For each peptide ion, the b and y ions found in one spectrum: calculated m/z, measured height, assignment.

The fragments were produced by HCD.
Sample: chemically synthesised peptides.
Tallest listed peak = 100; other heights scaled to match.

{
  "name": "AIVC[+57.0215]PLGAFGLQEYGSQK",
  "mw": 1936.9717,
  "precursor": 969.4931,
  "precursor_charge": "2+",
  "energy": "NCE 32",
  "peak_list": [
  {"peak_mz": 147.11, "relInt": 10, "annotation": "y1+"},
  {"peak_mz": 185.13, "relInt": 63, "annotation": "b2+"},
  {"peak_mz": 275.17, "relInt": 3, "annotation": "y2+"},
  {"peak_mz": 284.20, "relInt": 42, "annotation": "b3+"},
  {"peak_mz": 362.20, "relInt": 7, "annotation": "y3+"},
  {"peak_mz": 419.22, "relInt": 18, "annotation": "y4+"},
  {"peak_mz": 444.23, "relInt": 11, "annotation": "b4+"},
  {"peak_mz": 541.28, "relInt": 5, "annotation": "b5+"},
  {"peak_mz": 582.29, "relInt": 25, "annotation": "y5+"},
  {"peak_mz": 654.36, "relInt": 3, "annotation": "b6+"},
  {"peak_mz": 699.36, "relInt": 4, "annotation": "y13++"},
  {"peak_mz": 711.33, "relInt": 20, "annotation": "y6+"},
  {"peak_mz": 747.88, "relInt": 42, "annotation": "y14++"},
  {"peak_mz": 782.42, "relInt": 3, "annotation": "b8+"},
  {"peak_mz": 827.90, "relInt": 23, "annotation": "y15++"},
  {"peak_mz": 839.39, "relInt": 21, "annotation": "y7+"},
  {"peak_mz": 952.47, "relInt": 13, "annotation": "y8+"},
  {"peak_mz": 1009.49, "relInt": 44, "annotation": "y9+"},
  {"peak_mz": 1156.56, "relInt": 49, "annotation": "y10+"},
  {"peak_mz": 1227.60, "relInt": 26, "annotation": "y11+"},
  {"peak_mz": 1284.62, "relInt": 67, "annotation": "y12+"},
  {"peak_mz": 1397.71, "relInt": 16, "annotation": "y13+"},
  {"peak_mz": 1494.76, "relInt": 100, "annotation": "y14+"},
  {"peak_mz": 1654.79, "relInt": 16, "annotation": "y15+"}
]
}

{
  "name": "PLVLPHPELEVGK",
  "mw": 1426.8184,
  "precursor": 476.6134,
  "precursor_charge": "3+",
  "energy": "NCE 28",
  "peak_list": [
  {"peak_mz": 147.11, "relInt": 8, "annotation": "y1+"},
  {"peak_mz": 204.13, "relInt": 12, "annotation": "y2+"},
  {"peak_mz": 211.14, "relInt": 46, "annotation": "b2+"},
  {"peak_mz": 303.20, "relInt": 11, "annotation": "y3+"},
  {"peak_mz": 310.21, "relInt": 16, "annotation": "b3+"},
  {"peak_mz": 329.21, "relInt": 22, "annotation": "b6++"},
  {"peak_mz": 386.22, "relInt": 69, "annotation": "y7++"},
  {"peak_mz": 423.30, "relInt": 13, "annotation": "b4+"},
  {"peak_mz": 432.25, "relInt": 2, "annotation": "y4+"},
  {"peak_mz": 442.26, "relInt": 3, "annotation": "b8++"},
  {"peak_mz": 454.75, "relInt": 17, "annotation": "y8++"},
  {"peak_mz": 498.80, "relInt": 2, "annotation": "b9++"},
  {"peak_mz": 503.27, "relInt": 100, "annotation": "y9++"},
  {"peak_mz": 520.35, "relInt": 15, "annotation": "b5+"},
  {"peak_mz": 545.33, "relInt": 7, "annotation": "y5+"},
  {"peak_mz": 559.81, "relInt": 30, "annotation": "y10++"},
  {"peak_mz": 563.32, "relInt": 14, "annotation": "b10++"},
  {"peak_mz": 609.35, "relInt": 88, "annotation": "y11++"},
  {"peak_mz": 612.85, "relInt": 2, "annotation": "b11++"},
  {"peak_mz": 641.36, "relInt": 2, "annotation": "b12++"},
  {"peak_mz": 657.41, "relInt": 13, "annotation": "b6+"},
  {"peak_mz": 665.89, "relInt": 52, "annotation": "y12++"},
  {"peak_mz": 674.37, "relInt": 6, "annotation": "y6+"},
  {"peak_mz": 771.42, "relInt": 56, "annotation": "y7+"},
  {"peak_mz": 908.48, "relInt": 4, "annotation": "y8+"},
  {"peak_mz": 996.59, "relInt": 1, "annotation": "b9+"},
  {"peak_mz": 1005.54, "relInt": 20, "annotation": "y9+"},
  {"peak_mz": 1118.62, "relInt": 2, "annotation": "y10+"},
  {"peak_mz": 1125.63, "relInt": 3, "annotation": "b10+"}
]
}

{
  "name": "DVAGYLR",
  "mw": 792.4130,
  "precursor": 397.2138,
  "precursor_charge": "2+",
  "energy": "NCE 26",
  "peak_list": [
  {"peak_mz": 175.12, "relInt": 5, "annotation": "y1+"},
  {"peak_mz": 215.10, "relInt": 21, "annotation": "b2+"},
  {"peak_mz": 286.14, "relInt": 2, "annotation": "b3+"},
  {"peak_mz": 288.20, "relInt": 2, "annotation": "y2+"},
  {"peak_mz": 290.17, "relInt": 1, "annotation": "y5++"},
  {"peak_mz": 343.16, "relInt": 1, "annotation": "b4+"},
  {"peak_mz": 451.27, "relInt": 3, "annotation": "y3+"},
  {"peak_mz": 508.29, "relInt": 25, "annotation": "y4+"},
  {"peak_mz": 579.32, "relInt": 100, "annotation": "y5+"}
]
}

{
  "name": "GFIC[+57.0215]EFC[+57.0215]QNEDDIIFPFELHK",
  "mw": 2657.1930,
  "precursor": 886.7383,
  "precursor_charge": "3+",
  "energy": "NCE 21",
  "peak_list": [
  {"peak_mz": 147.11, "relInt": 4, "annotation": "y1+"},
  {"peak_mz": 205.10, "relInt": 29, "annotation": "b2+"},
  {"peak_mz": 284.17, "relInt": 6, "annotation": "y2+"},
  {"peak_mz": 318.18, "relInt": 40, "annotation": "b3+"},
  {"peak_mz": 385.71, "relInt": 38, "annotation": "y6++"},
  {"peak_mz": 397.26, "relInt": 5, "annotation": "y3+"},
  {"peak_mz": 459.25, "relInt": 54, "annotation": "y7++"},
  {"peak_mz": 478.21, "relInt": 17, "annotation": "b4+"},
  {"peak_mz": 515.79, "relInt": 17, "annotation": "y8++"},
  {"peak_mz": 526.30, "relInt": 3, "annotation": "y4+"},
  {"peak_mz": 572.33, "relInt": 6, "annotation": "y9++"},
  {"peak_mz": 607.25, "relInt": 19, "annotation": "b5+"},
  {"peak_mz": 629.85, "relInt": 4, "annotation": "y10++"},
  {"peak_mz": 673.37, "relInt": 3, "annotation": "y5+"},
  {"peak_mz": 687.36, "relInt": 3, "annotation": "y11++"},
  {"peak_mz": 751.88, "relInt": 4, "annotation": "y12++"},
  {"peak_mz": 754.32, "relInt": 21, "annotation": "b6+"},
  {"peak_mz": 770.42, "relInt": 100, "annotation": "y6+"},
  {"peak_mz": 808.90, "relInt": 11, "annotation": "y13++"},
  {"peak_mz": 872.93, "relInt": 11, "annotation": "y14++"},
  {"peak_mz": 914.35, "relInt": 8, "annotation": "b7+"},
  {"peak_mz": 917.49, "relInt": 82, "annotation": "y7+"},
  {"peak_mz": 952.95, "relInt": 41, "annotation": "y15++"},
  {"peak_mz": 1026.48, "relInt": 44, "annotation": "y16++"},
  {"peak_mz": 1030.57, "relInt": 35, "annotation": "y8+"},
  {"peak_mz": 1042.41, "relInt": 5, "annotation": "b8+"},
  {"peak_mz": 1091.00, "relInt": 33, "annotation": "y17++"},
  {"peak_mz": 1143.66, "relInt": 4, "annotation": "y9+"},
  {"peak_mz": 1156.46, "relInt": 2, "annotation": "b9+"},
  {"peak_mz": 1171.02, "relInt": 72, "annotation": "y18++"},
  {"peak_mz": 1227.56, "relInt": 13, "annotation": "y19++"},
  {"peak_mz": 1258.68, "relInt": 3, "annotation": "y10+"},
  {"peak_mz": 1285.50, "relInt": 2, "annotation": "b10+"},
  {"peak_mz": 1373.71, "relInt": 3, "annotation": "y11+"},
  {"peak_mz": 1400.52, "relInt": 1, "annotation": "b11+"},
  {"peak_mz": 1515.55, "relInt": 19, "annotation": "b12+"},
  {"peak_mz": 1628.64, "relInt": 11, "annotation": "b13+"},
  {"peak_mz": 1741.72, "relInt": 4, "annotation": "b14+"},
  {"peak_mz": 1888.79, "relInt": 2, "annotation": "b15+"}
]
}

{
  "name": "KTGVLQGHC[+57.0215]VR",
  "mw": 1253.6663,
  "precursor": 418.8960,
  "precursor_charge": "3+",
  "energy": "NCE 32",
  "peak_list": [
  {"peak_mz": 175.12, "relInt": 16, "annotation": "y1+"},
  {"peak_mz": 230.15, "relInt": 4, "annotation": "b2+"},
  {"peak_mz": 274.19, "relInt": 8, "annotation": "y2+"},
  {"peak_mz": 286.14, "relInt": 17, "annotation": "y4++"},
  {"peak_mz": 314.65, "relInt": 8, "annotation": "y5++"},
  {"peak_mz": 378.68, "relInt": 7, "annotation": "y6++"},
  {"peak_mz": 386.24, "relInt": 7, "annotation": "b4+"},
  {"peak_mz": 434.22, "relInt": 38, "annotation": "y3+"},
  {"peak_mz": 435.22, "relInt": 37, "annotation": "y7++"},
  {"peak_mz": 484.76, "relInt": 6, "annotation": "y8++"},
  {"peak_mz": 499.32, "relInt": 7, "annotation": "b5+"},
  {"peak_mz": 513.27, "relInt": 17, "annotation": "y9++"},
  {"peak_mz": 563.79, "relInt": 24, "annotation": "y10++"},
  {"peak_mz": 571.28, "relInt": 27, "annotation": "y4+"},
  {"peak_mz": 628.30, "relInt": 100, "annotation": "y5+"},
  {"peak_mz": 684.40, "relInt": 1, "annotation": "b7+"},
  {"peak_mz": 756.36, "relInt": 64, "annotation": "y6+"},
  {"peak_mz": 869.44, "relInt": 42, "annotation": "y7+"},
  {"peak_mz": 968.51, "relInt": 1, "annotation": "y8+"},
  {"peak_mz": 1025.53, "relInt": 1, "annotation": "y9+"}
]
}

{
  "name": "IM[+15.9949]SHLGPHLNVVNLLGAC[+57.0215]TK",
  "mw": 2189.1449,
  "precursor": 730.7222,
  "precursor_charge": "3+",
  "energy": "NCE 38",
  "peak_list": [
  {"peak_mz": 147.11, "relInt": 33, "annotation": "y1+"},
  {"peak_mz": 248.16, "relInt": 39, "annotation": "y2+"},
  {"peak_mz": 261.13, "relInt": 24, "annotation": "b2+"},
  {"peak_mz": 348.16, "relInt": 9, "annotation": "b3+"},
  {"peak_mz": 408.19, "relInt": 69, "annotation": "y3+"},
  {"peak_mz": 445.22, "relInt": 64, "annotation": "b8++"},
  {"peak_mz": 479.23, "relInt": 31, "annotation": "y4+"},
  {"peak_mz": 485.22, "relInt": 23, "annotation": "b4+"},
  {"peak_mz": 488.27, "relInt": 12, "annotation": "y9++"},
  {"peak_mz": 501.76, "relInt": 20, "annotation": "b9++"},
  {"peak_mz": 536.25, "relInt": 100, "annotation": "y5+"},
  {"peak_mz": 558.78, "relInt": 82, "annotation": "b10++"},
  {"peak_mz": 594.82, "relInt": 13, "annotation": "y11++"},
  {"peak_mz": 598.30, "relInt": 17, "annotation": "b5+"},
  {"peak_mz": 608.32, "relInt": 21, "annotation": "b11++"},
  {"peak_mz": 649.33, "relInt": 64, "annotation": "y6+"},
  {"peak_mz": 655.32, "relInt": 20, "annotation": "b6+"},
  {"peak_mz": 657.85, "relInt": 10, "annotation": "b12++"},
  {"peak_mz": 714.87, "relInt": 27, "annotation": "b13++"},
  {"peak_mz": 762.42, "relInt": 23, "annotation": "y7+"},
  {"peak_mz": 771.42, "relInt": 10, "annotation": "b14++"},
  {"peak_mz": 876.46, "relInt": 52, "annotation": "y8+"},
  {"peak_mz": 889.43, "relInt": 21, "annotation": "b8+"},
  {"peak_mz": 975.53, "relInt": 38, "annotation": "y9+"},
  {"peak_mz": 1074.60, "relInt": 5, "annotation": "y10+"},
  {"peak_mz": 1188.64, "relInt": 14, "annotation": "y11+"},
  {"peak_mz": 1301.72, "relInt": 6, "annotation": "y12+"}
]
}

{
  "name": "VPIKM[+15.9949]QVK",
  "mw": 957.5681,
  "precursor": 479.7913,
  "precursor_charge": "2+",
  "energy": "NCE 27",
  "peak_list": [
  {"peak_mz": 147.11, "relInt": 6, "annotation": "y1+"},
  {"peak_mz": 197.13, "relInt": 6, "annotation": "b2+"},
  {"peak_mz": 246.18, "relInt": 1, "annotation": "y2+"},
  {"peak_mz": 310.21, "relInt": 2, "annotation": "b3+"},
  {"peak_mz": 325.19, "relInt": 1, "annotation": "y5++"},
  {"peak_mz": 357.20, "relInt": 1, "annotation": "b6++"},
  {"peak_mz": 374.24, "relInt": 1, "annotation": "y3+"},
  {"peak_mz": 381.73, "relInt": 4, "annotation": "y6++"},
  {"peak_mz": 406.74, "relInt": 1, "annotation": "b7++"},
  {"peak_mz": 430.26, "relInt": 100, "annotation": "y7++"},
  {"peak_mz": 438.31, "relInt": 1, "annotation": "b4+"},
  {"peak_mz": 521.28, "relInt": 4, "annotation": "y4+"},
  {"peak_mz": 649.37, "relInt": 11, "annotation": "y5+"},
  {"peak_mz": 713.40, "relInt": 3, "annotation": "b6+"},
  {"peak_mz": 762.45, "relInt": 13, "annotation": "y6+"},
  {"peak_mz": 812.47, "relInt": 4, "annotation": "b7+"},
  {"peak_mz": 859.51, "relInt": 8, "annotation": "y7+"}
]
}

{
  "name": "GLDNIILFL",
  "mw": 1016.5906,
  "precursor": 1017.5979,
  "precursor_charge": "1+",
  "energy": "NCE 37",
  "peak_list": [
  {"peak_mz": 171.11, "relInt": 77, "annotation": "b2+"},
  {"peak_mz": 279.17, "relInt": 30, "annotation": "y2+"},
  {"peak_mz": 286.14, "relInt": 100, "annotation": "b3+"},
  {"peak_mz": 400.18, "relInt": 50, "annotation": "b4+"},
  {"peak_mz": 513.27, "relInt": 48, "annotation": "b5+"}
]
}

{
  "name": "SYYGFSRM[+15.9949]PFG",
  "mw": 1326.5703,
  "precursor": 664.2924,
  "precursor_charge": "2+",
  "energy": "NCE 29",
  "peak_list": [
  {"peak_mz": 223.11, "relInt": 100, "annotation": "y2+"},
  {"peak_mz": 251.10, "relInt": 42, "annotation": "b2+"},
  {"peak_mz": 320.16, "relInt": 14, "annotation": "y3+"},
  {"peak_mz": 414.17, "relInt": 7, "annotation": "b3+"},
  {"peak_mz": 429.20, "relInt": 2, "annotation": "y7++"},
  {"peak_mz": 431.20, "relInt": 1, "annotation": "b7++"},
  {"peak_mz": 457.71, "relInt": 1, "annotation": "y8++"},
  {"peak_mz": 467.20, "relInt": 2, "annotation": "y4+"},
  {"peak_mz": 471.19, "relInt": 6, "annotation": "b4+"},
  {"peak_mz": 504.72, "relInt": 3, "annotation": "b8++"},
  {"peak_mz": 539.24, "relInt": 15, "annotation": "y9++"},
  {"peak_mz": 553.24, "relInt": 1, "annotation": "b9++"},
  {"peak_mz": 618.26, "relInt": 1, "annotation": "b5+"},
  {"peak_mz": 620.78, "relInt": 1, "annotation": "y10++"},
  {"peak_mz": 623.30, "relInt": 7, "annotation": "y5+"},
  {"peak_mz": 626.78, "relInt": 1, "annotation": "b10++"},
  {"peak_mz": 710.33, "relInt": 24, "annotation": "y6+"},
  {"peak_mz": 857.40, "relInt": 15, "annotation": "y7+"},
  {"peak_mz": 861.39, "relInt": 6, "annotation": "b7+"},
  {"peak_mz": 914.42, "relInt": 50, "annotation": "y8+"},
  {"peak_mz": 1008.42, "relInt": 12, "annotation": "b8+"},
  {"peak_mz": 1077.48, "relInt": 31, "annotation": "y9+"}
]
}

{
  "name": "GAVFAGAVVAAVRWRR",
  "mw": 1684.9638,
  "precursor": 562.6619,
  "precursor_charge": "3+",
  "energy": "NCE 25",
  "peak_list": [
  {"peak_mz": 129.07, "relInt": 3, "annotation": "b2+"},
  {"peak_mz": 175.12, "relInt": 11, "annotation": "y1+"},
  {"peak_mz": 228.13, "relInt": 28, "annotation": "b3+"},
  {"peak_mz": 375.20, "relInt": 8, "annotation": "b4+"},
  {"peak_mz": 446.24, "relInt": 9, "annotation": "b5+"},
  {"peak_mz": 457.78, "relInt": 2, "annotation": "y7++"},
  {"peak_mz": 503.26, "relInt": 2, "annotation": "b6+"},
  {"peak_mz": 507.31, "relInt": 4, "annotation": "y8++"},
  {"peak_mz": 556.84, "relInt": 7, "annotation": "y9++"},
  {"peak_mz": 592.36, "relInt": 8, "annotation": "y10++"},
  {"peak_mz": 620.87, "relInt": 85, "annotation": "y11++"},
  {"peak_mz": 656.39, "relInt": 78, "annotation": "y12++"},
  {"peak_mz": 673.37, "relInt": 4, "annotation": "b8+"},
  {"peak_mz": 729.93, "relInt": 100, "annotation": "y13++"},
  {"peak_mz": 779.46, "relInt": 9, "annotation": "y14++"},
  {"peak_mz": 914.51, "relInt": 5, "annotation": "b11+"}
]
}

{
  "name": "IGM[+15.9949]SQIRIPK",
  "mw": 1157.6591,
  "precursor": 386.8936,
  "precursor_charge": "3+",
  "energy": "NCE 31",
  "peak_list": [
  {"peak_mz": 147.11, "relInt": 38, "annotation": "y1+"},
  {"peak_mz": 171.11, "relInt": 19, "annotation": "b2+"},
  {"peak_mz": 244.17, "relInt": 71, "annotation": "y2+"},
  {"peak_mz": 318.15, "relInt": 5, "annotation": "b3+"},
  {"peak_mz": 357.25, "relInt": 10, "annotation": "y3+"},
  {"peak_mz": 401.72, "relInt": 5, "annotation": "b7++"},
  {"peak_mz": 421.27, "relInt": 30, "annotation": "y7++"},
  {"peak_mz": 494.78, "relInt": 18, "annotation": "y8++"},
  {"peak_mz": 513.35, "relInt": 24, "annotation": "y4+"},
  {"peak_mz": 523.29, "relInt": 100, "annotation": "y9++"},
  {"peak_mz": 626.43, "relInt": 29, "annotation": "y5+"},
  {"peak_mz": 754.49, "relInt": 13, "annotation": "y6+"},
  {"peak_mz": 802.42, "relInt": 24, "annotation": "b7+"},
  {"peak_mz": 841.53, "relInt": 54, "annotation": "y7+"}
]
}

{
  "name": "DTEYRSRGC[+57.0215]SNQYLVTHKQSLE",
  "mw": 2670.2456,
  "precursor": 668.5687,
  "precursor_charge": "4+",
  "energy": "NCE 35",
  "peak_list": [
  {"peak_mz": 148.06, "relInt": 47, "annotation": "y1+"},
  {"peak_mz": 217.08, "relInt": 7, "annotation": "b2+"},
  {"peak_mz": 261.14, "relInt": 10, "annotation": "y2+"},
  {"peak_mz": 346.12, "relInt": 1, "annotation": "b3+"},
  {"peak_mz": 371.20, "relInt": 6, "annotation": "y6++"},
  {"peak_mz": 404.84, "relInt": 1, "annotation": "b10+++"},
  {"peak_mz": 421.72, "relInt": 9, "annotation": "y7++"},
  {"peak_mz": 442.85, "relInt": 8, "annotation": "b11+++"},
  {"peak_mz": 454.71, "relInt": 2, "annotation": "b7++"},
  {"peak_mz": 471.26, "relInt": 2, "annotation": "y8++"},
  {"peak_mz": 476.24, "relInt": 2, "annotation": "y4+"},
  {"peak_mz": 485.54, "relInt": 11, "annotation": "b12+++"},
  {"peak_mz": 527.80, "relInt": 1, "annotation": "y9++"},
  {"peak_mz": 539.90, "relInt": 1, "annotation": "b13+++"},
  {"peak_mz": 563.24, "relInt": 2, "annotation": "b9++"},
  {"peak_mz": 604.33, "relInt": 14, "annotation": "y5+"},
  {"peak_mz": 606.76, "relInt": 6, "annotation": "b10++"},
  {"peak_mz": 644.30, "relInt": 1, "annotation": "b16+++"},
  {"peak_mz": 663.78, "relInt": 47, "annotation": "b11++"},
  {"peak_mz": 665.29, "relInt": 4, "annotation": "b5+"},
  {"peak_mz": 669.66, "relInt": 1, "annotation": "y17+++"},
  {"peak_mz": 689.98, "relInt": 2, "annotation": "b17+++"},
  {"peak_mz": 727.81, "relInt": 100, "annotation": "b12++"},
  {"peak_mz": 732.68, "relInt": 11, "annotation": "b18+++"},
  {"peak_mz": 741.39, "relInt": 13, "annotation": "y6+"},
  {"peak_mz": 752.32, "relInt": 3, "annotation": "b6+"},
  {"peak_mz": 775.37, "relInt": 11, "annotation": "b19+++"},
  {"peak_mz": 776.05, "relInt": 8, "annotation": "y19+++"},
  {"peak_mz": 804.38, "relInt": 10, "annotation": "b20+++"},
  {"peak_mz": 809.34, "relInt": 52, "annotation": "b13++"},
  {"peak_mz": 842.07, "relInt": 4, "annotation": "b21+++"},
  {"peak_mz": 842.44, "relInt": 16, "annotation": "y7+"},
  {"peak_mz": 865.88, "relInt": 25, "annotation": "b14++"},
  {"peak_mz": 915.42, "relInt": 8, "annotation": "b15++"},
  {"peak_mz": 941.51, "relInt": 7, "annotation": "y8+"},
  {"peak_mz": 965.94, "relInt": 6, "annotation": "b16++"},
  {"peak_mz": 1034.47, "relInt": 6, "annotation": "b17++"},
  {"peak_mz": 1054.59, "relInt": 2, "annotation": "y9+"}
]
}

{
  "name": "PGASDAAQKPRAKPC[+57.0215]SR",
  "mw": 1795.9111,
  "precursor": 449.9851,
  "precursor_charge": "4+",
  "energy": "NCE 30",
  "peak_list": [
  {"peak_mz": 155.08, "relInt": 20, "annotation": "b2+"},
  {"peak_mz": 226.12, "relInt": 7, "annotation": "b3+"},
  {"peak_mz": 260.12, "relInt": 12, "annotation": "y4++"},
  {"peak_mz": 313.15, "relInt": 6, "annotation": "b4+"},
  {"peak_mz": 422.18, "relInt": 6, "annotation": "y3+"},
  {"peak_mz": 428.18, "relInt": 16, "annotation": "b5+"},
  {"peak_mz": 433.58, "relInt": 11, "annotation": "y11+++"},
  {"peak_mz": 457.25, "relInt": 44, "annotation": "y12+++"},
  {"peak_mz": 486.26, "relInt": 56, "annotation": "y8++"},
  {"peak_mz": 495.60, "relInt": 14, "annotation": "y13+++"},
  {"peak_mz": 499.21, "relInt": 13, "annotation": "b6+"},
  {"peak_mz": 519.23, "relInt": 15, "annotation": "y4+"},
  {"peak_mz": 524.61, "relInt": 67, "annotation": "y14+++"},
  {"peak_mz": 548.29, "relInt": 45, "annotation": "y15+++"},
  {"peak_mz": 550.31, "relInt": 35, "annotation": "y9++"},
  {"peak_mz": 567.29, "relInt": 100, "annotation": "y16+++"},
  {"peak_mz": 614.34, "relInt": 44, "annotation": "y10++"},
  {"peak_mz": 649.86, "relInt": 43, "annotation": "y11++"},
  {"peak_mz": 685.38, "relInt": 43, "annotation": "y12++"},
  {"peak_mz": 742.89, "relInt": 26, "annotation": "y13++"},
  {"peak_mz": 786.41, "relInt": 41, "annotation": "y14++"}
]
}

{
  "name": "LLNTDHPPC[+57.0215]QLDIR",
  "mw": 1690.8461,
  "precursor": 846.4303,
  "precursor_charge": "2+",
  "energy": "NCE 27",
  "peak_list": [
  {"peak_mz": 175.12, "relInt": 5, "annotation": "y1+"},
  {"peak_mz": 288.20, "relInt": 69, "annotation": "y2+"},
  {"peak_mz": 499.76, "relInt": 12, "annotation": "y8++"},
  {"peak_mz": 557.29, "relInt": 8, "annotation": "b5+"},
  {"peak_mz": 568.29, "relInt": 19, "annotation": "y9++"},
  {"peak_mz": 625.80, "relInt": 3, "annotation": "y10++"},
  {"peak_mz": 644.37, "relInt": 3, "annotation": "y5+"},
  {"peak_mz": 676.32, "relInt": 6, "annotation": "y11++"},
  {"peak_mz": 694.35, "relInt": 41, "annotation": "b6+"},
  {"peak_mz": 702.83, "relInt": 3, "annotation": "b12++"},
  {"peak_mz": 733.35, "relInt": 19, "annotation": "y12++"},
  {"peak_mz": 789.89, "relInt": 6, "annotation": "y13++"},
  {"peak_mz": 791.40, "relInt": 6, "annotation": "b7+"},
  {"peak_mz": 901.46, "relInt": 14, "annotation": "y7+"},
  {"peak_mz": 998.51, "relInt": 100, "annotation": "y8+"},
  {"peak_mz": 1135.57, "relInt": 11, "annotation": "y9+"},
  {"peak_mz": 1250.59, "relInt": 5, "annotation": "y10+"},
  {"peak_mz": 1351.64, "relInt": 2, "annotation": "y11+"},
  {"peak_mz": 1404.66, "relInt": 56, "annotation": "b12+"},
  {"peak_mz": 1517.74, "relInt": 3, "annotation": "b13+"}
]
}